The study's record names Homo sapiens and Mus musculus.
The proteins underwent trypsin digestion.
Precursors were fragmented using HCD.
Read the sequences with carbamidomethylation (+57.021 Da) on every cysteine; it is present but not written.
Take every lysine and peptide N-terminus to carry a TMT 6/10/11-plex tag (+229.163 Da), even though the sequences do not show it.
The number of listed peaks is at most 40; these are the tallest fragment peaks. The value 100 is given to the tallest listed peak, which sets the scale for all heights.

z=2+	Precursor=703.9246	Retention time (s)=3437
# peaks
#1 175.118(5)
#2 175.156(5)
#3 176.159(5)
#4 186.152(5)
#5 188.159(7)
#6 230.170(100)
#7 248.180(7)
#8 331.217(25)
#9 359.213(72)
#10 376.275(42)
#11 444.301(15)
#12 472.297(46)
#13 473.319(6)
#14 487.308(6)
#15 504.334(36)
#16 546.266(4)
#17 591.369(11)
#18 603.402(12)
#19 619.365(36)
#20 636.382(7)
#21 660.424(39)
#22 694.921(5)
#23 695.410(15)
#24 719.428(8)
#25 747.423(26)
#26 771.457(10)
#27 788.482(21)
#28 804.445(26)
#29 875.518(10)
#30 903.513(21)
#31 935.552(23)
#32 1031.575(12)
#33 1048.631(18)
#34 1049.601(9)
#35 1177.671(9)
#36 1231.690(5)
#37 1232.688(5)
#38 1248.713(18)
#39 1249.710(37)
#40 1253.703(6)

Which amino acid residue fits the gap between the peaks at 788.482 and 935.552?
The difference is 147.070, which corresponds to phenylalanine (F), residue mass 147.068.

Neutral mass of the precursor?
1405.835 Da [(m/z − 1.00728) × 2].

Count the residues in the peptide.
Length: 8 residues.

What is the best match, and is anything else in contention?
1. ELFQGVQK (prob. 0.99)

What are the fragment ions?
376.275 (y1) | 504.334 (y2) | 603.402 (y3) | 660.424 (y4) | 788.482 (y5) | 935.552 (y6) | 1048.631 (y7) | 359.213 (b1) | 472.297 (b2) | 619.365 (b3) | 747.423 (b4) | 804.445 (b5) | 903.513 (b6) | 1031.575 (b7) | 487.308 (y2-NH3) | 771.457 (y5-NH3) | 331.217 (a1) | 444.301 (a2) | 591.369 (a3) | 719.428 (a4) | 875.518 (a6) | 694.921 (prec-H2O++) | 695.410 (prec-NH3++) | 230.170 (whole tag)

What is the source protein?
Protein regulator of cytokinesis 1 (Prc1, Q99K43, Mus musculus), residues 350 to 357.